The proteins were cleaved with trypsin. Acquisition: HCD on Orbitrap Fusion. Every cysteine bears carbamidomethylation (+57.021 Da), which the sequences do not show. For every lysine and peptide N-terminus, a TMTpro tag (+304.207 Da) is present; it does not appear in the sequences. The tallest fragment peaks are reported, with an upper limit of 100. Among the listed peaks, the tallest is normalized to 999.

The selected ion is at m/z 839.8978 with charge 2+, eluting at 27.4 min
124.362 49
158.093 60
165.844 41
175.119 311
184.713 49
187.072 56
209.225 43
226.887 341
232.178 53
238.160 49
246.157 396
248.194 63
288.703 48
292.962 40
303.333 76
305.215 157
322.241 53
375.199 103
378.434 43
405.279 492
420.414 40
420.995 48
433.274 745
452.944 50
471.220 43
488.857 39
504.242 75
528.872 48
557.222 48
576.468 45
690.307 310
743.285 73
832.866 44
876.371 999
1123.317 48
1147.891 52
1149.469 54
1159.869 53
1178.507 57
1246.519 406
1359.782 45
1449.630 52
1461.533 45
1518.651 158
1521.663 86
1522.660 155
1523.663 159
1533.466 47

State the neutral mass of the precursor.
1677.781 Da, the result of (m/z minus 1.00728) times 2.

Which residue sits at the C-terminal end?
Residue: arginine (R).

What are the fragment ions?
| m/z | ion |
|---|---|
| 175.119 | y1 +R |
| 246.157 | y2 +A |
| 375.199 | y3 +E |
| 504.242 | y4 +E |
| 690.307 | y6 +GE |
| 876.371 | y8 +GE |
| 1149.469 | y11 +GTD |
| 1246.519 | y12 +P |
| 433.274 | b1 +Q |
| 158.093 | y1-NH3 |
| 405.279 | a1 |
| 187.072 | int(GE) |
| 557.222 | int(PGTDGE) |
| 305.215 | intact tag |

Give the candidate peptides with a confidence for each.
QPGTDGEGEEEAR [0.99]

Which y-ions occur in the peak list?
y1, y2, y3, y4, y6, y8, y11 and y12.